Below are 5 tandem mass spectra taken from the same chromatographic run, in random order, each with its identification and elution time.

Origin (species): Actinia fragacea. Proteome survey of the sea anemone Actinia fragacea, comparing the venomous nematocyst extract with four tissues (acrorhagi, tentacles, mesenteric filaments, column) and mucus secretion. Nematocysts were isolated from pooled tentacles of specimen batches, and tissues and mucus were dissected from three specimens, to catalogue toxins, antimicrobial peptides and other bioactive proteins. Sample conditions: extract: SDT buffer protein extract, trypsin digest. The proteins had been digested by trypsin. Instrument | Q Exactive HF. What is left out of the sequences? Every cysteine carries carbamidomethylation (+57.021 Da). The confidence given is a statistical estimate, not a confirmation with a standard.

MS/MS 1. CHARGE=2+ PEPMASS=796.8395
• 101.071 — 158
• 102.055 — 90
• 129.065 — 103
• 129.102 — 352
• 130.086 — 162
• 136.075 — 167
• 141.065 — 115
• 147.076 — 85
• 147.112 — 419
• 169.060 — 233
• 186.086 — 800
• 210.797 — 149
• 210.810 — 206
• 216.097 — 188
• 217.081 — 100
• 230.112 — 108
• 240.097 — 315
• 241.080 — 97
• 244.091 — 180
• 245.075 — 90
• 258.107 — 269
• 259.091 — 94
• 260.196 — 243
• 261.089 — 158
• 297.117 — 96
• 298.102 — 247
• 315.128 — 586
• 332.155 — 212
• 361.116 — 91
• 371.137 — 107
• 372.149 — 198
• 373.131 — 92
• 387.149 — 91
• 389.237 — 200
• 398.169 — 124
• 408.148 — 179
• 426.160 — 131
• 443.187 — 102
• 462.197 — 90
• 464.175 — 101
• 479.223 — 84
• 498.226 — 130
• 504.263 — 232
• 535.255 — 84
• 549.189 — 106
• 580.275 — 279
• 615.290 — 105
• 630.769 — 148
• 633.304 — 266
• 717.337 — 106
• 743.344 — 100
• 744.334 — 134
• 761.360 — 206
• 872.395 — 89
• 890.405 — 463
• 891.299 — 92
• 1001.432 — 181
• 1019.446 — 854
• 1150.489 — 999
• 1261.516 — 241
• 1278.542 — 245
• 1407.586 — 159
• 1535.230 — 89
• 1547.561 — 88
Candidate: ANEQMEEQEDEIK
Confidence: 99%
Annotation:
• 101.071 — 158 <Q immonium>
• 102.055 — 90 <E immonium>
• 129.065 — 103 <?>
• 129.102 — 352 <y1-H2O>
• 130.086 — 162 <y1-NH3>
• 136.075 — 167 <?>
• 141.065 — 115 <?>
• 147.076 — 85 <?>
• 147.112 — 419 <y1>
• 169.060 — 233 <b2-NH3>
• 186.086 — 800 <b2>
• 210.797 — 149 <?>
• 210.810 — 206 <?>
• 216.097 — 188 <internal-NE-CO>
• 217.081 — 100 <internal-ED-CO>
• 230.112 — 108 <internal-EQ-CO>
• 240.097 — 315 <internal-EQ-H2O>
• 241.080 — 97 <internal-EE-H2O>
• 244.091 — 180 <internal-NE>
• 245.075 — 90 <internal-ED>
• 258.107 — 269 <internal-EQ>
• 259.091 — 94 <internal-EE>
• 260.196 — 243 <y2>
• 261.089 — 158 <internal-ME>
• 297.117 — 96 <b3-H2O>
• 298.102 — 247 <b3-NH3>
• 315.128 — 586 <b3>
• 332.155 — 212 <?>
• 361.116 — 91 <?>
• 371.137 — 107 <?>
• 372.149 — 198 <internal-NEQ>
• 373.131 — 92 <internal-QED>
• 387.149 — 91 <internal-EEQ>
• 389.237 — 200 <y3>
• 398.169 — 124 <?>
• 408.148 — 179 <?>
• 426.160 — 131 <b4-NH3>
• 443.187 — 102 <b4>
• 462.197 — 90 <?>
• 464.175 — 101 <?>
• 479.223 — 84 <?>
• 498.226 — 130 <?>
• 504.263 — 232 <y4>
• 535.255 — 84 <?>
• 549.189 — 106 <?>
• 580.275 — 279 <?>
• 615.290 — 105 <y5-H2O>
• 630.769 — 148 <y10-H2O++>
• 633.304 — 266 <y5>
• 717.337 — 106 <?>
• 743.344 — 100 <?>
• 744.334 — 134 <y6-NH3>
• 761.360 — 206 <y6>
• 872.395 — 89 <y7-H2O>
• 890.405 — 463 <y7>
• 891.299 — 92 <?>
• 1001.432 — 181 <y8-H2O>
• 1019.446 — 854 <y8>
• 1150.489 — 999 <y9>
• 1261.516 — 241 <y10-NH3>
• 1278.542 — 245 <y10>
• 1407.586 — 159 <y11>
• 1535.230 — 89 <?>
• 1547.561 — 88 <?>
tR = 22.0 min

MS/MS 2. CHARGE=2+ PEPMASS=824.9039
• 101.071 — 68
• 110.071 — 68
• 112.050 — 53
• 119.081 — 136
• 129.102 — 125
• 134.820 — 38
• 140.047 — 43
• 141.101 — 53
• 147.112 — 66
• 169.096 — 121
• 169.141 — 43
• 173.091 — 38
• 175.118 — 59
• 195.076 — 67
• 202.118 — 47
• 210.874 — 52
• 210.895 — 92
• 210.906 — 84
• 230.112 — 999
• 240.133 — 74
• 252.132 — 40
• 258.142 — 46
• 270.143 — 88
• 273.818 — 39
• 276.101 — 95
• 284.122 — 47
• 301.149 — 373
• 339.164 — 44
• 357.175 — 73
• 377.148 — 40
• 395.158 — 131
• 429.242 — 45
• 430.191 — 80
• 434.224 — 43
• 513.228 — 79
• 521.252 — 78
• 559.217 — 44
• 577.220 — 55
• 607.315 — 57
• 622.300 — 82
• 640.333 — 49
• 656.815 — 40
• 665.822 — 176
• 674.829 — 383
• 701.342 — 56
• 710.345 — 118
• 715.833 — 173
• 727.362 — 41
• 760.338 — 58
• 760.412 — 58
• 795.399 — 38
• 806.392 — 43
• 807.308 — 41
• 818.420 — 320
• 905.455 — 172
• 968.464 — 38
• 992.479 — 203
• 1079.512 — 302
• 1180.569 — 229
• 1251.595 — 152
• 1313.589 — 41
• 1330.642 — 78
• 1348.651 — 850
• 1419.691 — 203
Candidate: TQAPATSSSPVTSASEK
Confidence: 99%
Annotation:
• 101.071 — 68 <Q immonium>
• 110.071 — 68 <?>
• 112.050 — 53 <?>
• 119.081 — 136 <?>
• 129.102 — 125 <y1-H2O>
• 134.820 — 38 <?>
• 140.047 — 43 <?>
• 141.101 — 53 <internal-AP-CO>
• 147.112 — 66 <y1>
• 169.096 — 121 <internal-AP>
• 169.141 — 43 <?>
• 173.091 — 38 <internal-AT>
• 175.118 — 59 <?>
• 195.076 — 67 <?>
• 202.118 — 47 <a2>
• 210.874 — 52 <?>
• 210.895 — 92 <?>
• 210.906 — 84 <?>
• 230.112 — 999 <b2>
• 240.133 — 74 <internal-APA>
• 252.132 — 40 <internal-PAT-H2O>
• 258.142 — 46 <y2-H2O>
• 270.143 — 88 <internal-PAT>
• 273.818 — 39 <?>
• 276.101 — 95 <?>
• 284.122 — 47 <b3-NH3>
• 301.149 — 373 <b3>
• 339.164 — 44 <?>
• 357.175 — 73 <internal-PATS>
• 377.148 — 40 <?>
• 395.158 — 131 <?>
• 429.242 — 45 <?>
• 430.191 — 80 <?>
• 434.224 — 43 <y4>
• 513.228 — 79 <?>
• 521.252 — 78 <y5>
• 559.217 — 44 <?>
• 577.220 — 55 <?>
• 607.315 — 57 <?>
• 622.300 — 82 <y6>
• 640.333 — 49 <?>
• 656.815 — 40 <?>
• 665.822 — 176 <y14-H2O++>
• 674.829 — 383 <y14++>
• 701.342 — 56 <y15-H2O++>
• 710.345 — 118 <y15++>
• 715.833 — 173 <?>
• 727.362 — 41 <?>
• 760.338 — 58 <?>
• 760.412 — 58 <?>
• 795.399 — 38 <?>
• 806.392 — 43 <?>
• 807.308 — 41 <?>
• 818.420 — 320 <y8>
• 905.455 — 172 <y9>
• 968.464 — 38 <?>
• 992.479 — 203 <y10>
• 1079.512 — 302 <y11>
• 1180.569 — 229 <y12>
• 1251.595 — 152 <y13>
• 1313.589 — 41 <?>
• 1330.642 — 78 <y14-H2O>
• 1348.651 — 850 <y14>
• 1419.691 — 203 <y15>
tR = 16.9 min

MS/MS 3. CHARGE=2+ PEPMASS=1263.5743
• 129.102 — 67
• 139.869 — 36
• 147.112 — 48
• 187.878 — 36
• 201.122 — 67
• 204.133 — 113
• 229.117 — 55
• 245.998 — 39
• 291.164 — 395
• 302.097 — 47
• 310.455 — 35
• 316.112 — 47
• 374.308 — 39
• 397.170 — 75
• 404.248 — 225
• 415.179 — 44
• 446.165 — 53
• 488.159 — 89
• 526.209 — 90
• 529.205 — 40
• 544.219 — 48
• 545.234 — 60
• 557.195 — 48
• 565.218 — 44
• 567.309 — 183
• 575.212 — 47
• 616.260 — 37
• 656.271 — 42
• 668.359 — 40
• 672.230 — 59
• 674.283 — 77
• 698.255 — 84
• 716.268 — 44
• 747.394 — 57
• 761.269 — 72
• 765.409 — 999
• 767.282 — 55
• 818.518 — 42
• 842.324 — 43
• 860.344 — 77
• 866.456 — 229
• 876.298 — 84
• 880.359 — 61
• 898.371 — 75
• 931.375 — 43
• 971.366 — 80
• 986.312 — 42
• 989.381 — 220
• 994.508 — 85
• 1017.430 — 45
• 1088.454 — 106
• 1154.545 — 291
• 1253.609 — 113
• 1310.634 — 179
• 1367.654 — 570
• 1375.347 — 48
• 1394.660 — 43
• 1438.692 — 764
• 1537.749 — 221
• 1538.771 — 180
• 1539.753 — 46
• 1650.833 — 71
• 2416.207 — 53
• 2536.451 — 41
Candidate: EVADEGDCLVAGGVCQTPTYLSGK
Confidence: 99%
Annotation:
• 129.102 — 67 <y1-H2O>
• 139.869 — 36 <?>
• 147.112 — 48 <y1>
• 187.878 — 36 <?>
• 201.122 — 67 <a2>
• 204.133 — 113 <y2>
• 229.117 — 55 <b2>
• 245.998 — 39 <?>
• 291.164 — 395 <y3>
• 302.097 — 47 <internal-DEG>
• 310.455 — 35 <?>
• 316.112 — 47 <internal-ADE>
• 374.308 — 39 <?>
• 397.170 — 75 <b4-H2O>
• 404.248 — 225 <y4>
• 415.179 — 44 <b4>
• 446.165 — 53 <internal-GDCL>
• 488.159 — 89 <?>
• 526.209 — 90 <b5-H2O>
• 529.205 — 40 <?>
• 544.219 — 48 <b5>
• 545.234 — 60 <?>
• 557.195 — 48 <?>
• 565.218 — 44 <?>
• 567.309 — 183 <y5>
• 575.212 — 47 <?>
• 616.260 — 37 <?>
• 656.271 — 42 <?>
• 668.359 — 40 <y6>
• 672.230 — 59 <?>
• 674.283 — 77 <?>
• 698.255 — 84 <b7-H2O>
• 716.268 — 44 <b7>
• 747.394 — 57 <y7-H2O>
• 761.269 — 72 <?>
• 765.409 — 999 <y7>
• 767.282 — 55 <?>
• 818.518 — 42 <?>
• 842.324 — 43 <?>
• 860.344 — 77 <?>
• 866.456 — 229 <y8>
• 876.298 — 84 <b8>
• 880.359 — 61 <?>
• 898.371 — 75 <?>
• 931.375 — 43 <?>
• 971.366 — 80 <b9-H2O>
• 986.312 — 42 <?>
• 989.381 — 220 <b9>
• 994.508 — 85 <y9>
• 1017.430 — 45 <?>
• 1088.454 — 106 <b10>
• 1154.545 — 291 <y10>
• 1253.609 — 113 <y11>
• 1310.634 — 179 <y12>
• 1367.654 — 570 <y13>
• 1375.347 — 48 <?>
• 1394.660 — 43 <?>
• 1438.692 — 764 <y14>
• 1537.749 — 221 <y15>
• 1538.771 — 180 <?>
• 1539.753 — 46 <?>
• 1650.833 — 71 <y16>
• 2416.207 — 53 <?>
• 2536.451 — 41 <?>
tR = 54.5 min

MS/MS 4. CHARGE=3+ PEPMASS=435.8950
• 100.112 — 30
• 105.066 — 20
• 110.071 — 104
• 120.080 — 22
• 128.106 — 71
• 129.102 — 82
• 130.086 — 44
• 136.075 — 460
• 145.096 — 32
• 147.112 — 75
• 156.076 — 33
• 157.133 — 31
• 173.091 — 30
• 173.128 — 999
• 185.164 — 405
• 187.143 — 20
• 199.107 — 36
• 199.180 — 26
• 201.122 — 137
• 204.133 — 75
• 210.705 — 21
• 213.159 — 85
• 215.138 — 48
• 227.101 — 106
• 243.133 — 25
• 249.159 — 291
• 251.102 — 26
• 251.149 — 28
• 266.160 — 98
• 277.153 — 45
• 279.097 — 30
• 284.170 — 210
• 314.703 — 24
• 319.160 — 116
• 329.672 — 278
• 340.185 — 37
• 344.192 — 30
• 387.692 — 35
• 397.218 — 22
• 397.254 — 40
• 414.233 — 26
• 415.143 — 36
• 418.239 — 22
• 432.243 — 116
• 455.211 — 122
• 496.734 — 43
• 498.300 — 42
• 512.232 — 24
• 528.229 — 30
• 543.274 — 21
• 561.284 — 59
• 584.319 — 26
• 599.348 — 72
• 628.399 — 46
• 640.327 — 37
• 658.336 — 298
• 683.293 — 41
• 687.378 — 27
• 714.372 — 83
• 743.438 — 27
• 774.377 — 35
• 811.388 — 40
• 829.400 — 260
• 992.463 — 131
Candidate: SILYDDTTIHK
Confidence: 99%
Annotation:
• 100.112 — 30 <?>
• 105.066 — 20 <?>
• 110.071 — 104 <H immonium>
• 120.080 — 22 <?>
• 128.106 — 71 <?>
• 129.102 — 82 <y1-H2O>
• 130.086 — 44 <y1-NH3>
• 136.075 — 460 <Y immonium>
• 145.096 — 32 <?>
• 147.112 — 75 <y1>
• 156.076 — 33 <?>
• 157.133 — 31 <?>
• 173.091 — 30 <?>
• 173.128 — 999 <a2>
• 185.164 — 405 <?>
• 187.143 — 20 <internal-TI-CO>
• 199.107 — 36 <?>
• 199.180 — 26 <?>
• 201.122 — 137 <b2>
• 204.133 — 75 <?>
• 210.705 — 21 <?>
• 213.159 — 85 <?>
• 215.138 — 48 <internal-TI>
• 227.101 — 106 <?>
• 243.133 — 25 <?>
• 249.159 — 291 <internal-LY-CO>
• 251.102 — 26 <internal-YD-CO>
• 251.149 — 28 <internal-IH>
• 266.160 — 98 <y2-H2O>
• 277.153 — 45 <internal-LY>
• 279.097 — 30 <internal-YD>
• 284.170 — 210 <y2>
• 314.703 — 24 <?>
• 319.160 — 116 <?>
• 329.672 — 278 <?>
• 340.185 — 37 <?>
• 344.192 — 30 <?>
• 387.692 — 35 <?>
• 397.218 — 22 <?>
• 397.254 — 40 <y3>
• 414.233 — 26 <?>
• 415.143 — 36 <?>
• 418.239 — 22 <?>
• 432.243 — 116 <?>
• 455.211 — 122 <?>
• 496.734 — 43 <y8++>
• 498.300 — 42 <y4>
• 512.232 — 24 <?>
• 528.229 — 30 <?>
• 543.274 — 21 <?>
• 561.284 — 59 <?>
• 584.319 — 26 <?>
• 599.348 — 72 <y5>
• 628.399 — 46 <?>
• 640.327 — 37 <?>
• 658.336 — 298 <?>
• 683.293 — 41 <?>
• 687.378 — 27 <?>
• 714.372 — 83 <y6>
• 743.438 — 27 <?>
• 774.377 — 35 <?>
• 811.388 — 40 <y7-H2O>
• 829.400 — 260 <y7>
• 992.463 — 131 <y8>
tR = 28.8 min

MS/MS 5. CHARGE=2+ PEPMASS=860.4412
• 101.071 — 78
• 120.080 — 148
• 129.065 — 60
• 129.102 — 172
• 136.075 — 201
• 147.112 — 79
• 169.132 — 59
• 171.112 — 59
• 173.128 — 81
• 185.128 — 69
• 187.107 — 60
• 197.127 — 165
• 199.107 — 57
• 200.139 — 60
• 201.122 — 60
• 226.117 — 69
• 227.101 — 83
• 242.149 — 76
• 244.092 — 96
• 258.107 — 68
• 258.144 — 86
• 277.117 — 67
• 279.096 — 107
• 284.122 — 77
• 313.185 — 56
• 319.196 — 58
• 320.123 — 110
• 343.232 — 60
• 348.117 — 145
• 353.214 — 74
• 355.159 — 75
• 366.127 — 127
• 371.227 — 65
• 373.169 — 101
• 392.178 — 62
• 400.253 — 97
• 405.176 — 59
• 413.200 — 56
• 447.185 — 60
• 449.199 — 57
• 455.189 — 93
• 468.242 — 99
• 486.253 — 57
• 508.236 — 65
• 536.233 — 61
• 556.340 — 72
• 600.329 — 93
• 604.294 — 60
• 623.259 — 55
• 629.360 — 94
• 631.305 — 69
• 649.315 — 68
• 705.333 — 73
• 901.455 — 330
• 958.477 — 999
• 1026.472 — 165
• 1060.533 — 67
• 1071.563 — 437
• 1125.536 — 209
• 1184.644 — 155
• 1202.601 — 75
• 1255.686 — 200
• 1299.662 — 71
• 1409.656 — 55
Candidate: YDSVALLGPENELTAK
Confidence: 99%
Annotation:
• 101.071 — 78 <?>
• 120.080 — 148 <?>
• 129.065 — 60 <?>
• 129.102 — 172 <y1-H2O>
• 136.075 — 201 <Y immonium>
• 147.112 — 79 <y1>
• 169.132 — 59 <?>
• 171.112 — 59 <internal-VA>
• 173.128 — 81 <?>
• 185.128 — 69 <internal-AL>
• 187.107 — 60 <internal-SV>
• 197.127 — 165 <?>
• 199.107 — 57 <internal-PE-CO>
• 200.139 — 60 <y2-H2O>
• 201.122 — 60 <y2-NH3>
• 226.117 — 69 <?>
• 227.101 — 83 <internal-PE>
• 242.149 — 76 <?>
• 244.092 — 96 <internal-EN>
• 258.107 — 68 <?>
• 258.144 — 86 <internal-SVA>
• 277.117 — 67 <?>
• 279.096 — 107 <b2>
• 284.122 — 77 <internal-GPE>
• 313.185 — 56 <?>
• 319.196 — 58 <y3>
• 320.123 — 110 <?>
• 343.232 — 60 <?>
• 348.117 — 145 <b3-H2O>
• 353.214 — 74 <?>
• 355.159 — 75 <?>
• 366.127 — 127 <b3>
• 371.227 — 65 <internal-SVAL>
• 373.169 — 101 <internal-DSVA>
• 392.178 — 62 <?>
• 400.253 — 97 <?>
• 405.176 — 59 <?>
• 413.200 — 56 <?>
• 447.185 — 60 <b4-H2O>
• 449.199 — 57 <?>
• 455.189 — 93 <?>
• 468.242 — 99 <?>
• 486.253 — 57 <?>
• 508.236 — 65 <a5>
• 536.233 — 61 <b5>
• 556.340 — 72 <?>
• 600.329 — 93 <?>
• 604.294 — 60 <?>
• 623.259 — 55 <?>
• 629.360 — 94 <?>
• 631.305 — 69 <b6-H2O>
• 649.315 — 68 <b6>
• 705.333 — 73 <?>
• 901.455 — 330 <y8>
• 958.477 — 999 <y9>
• 1026.472 — 165 <?>
• 1060.533 — 67 <?>
• 1071.563 — 437 <y10>
• 1125.536 — 209 <?>
• 1184.644 — 155 <y11>
• 1202.601 — 75 <?>
• 1255.686 — 200 <y12>
• 1299.662 — 71 <?>
• 1409.656 — 55 <?>
tR = 55.4 min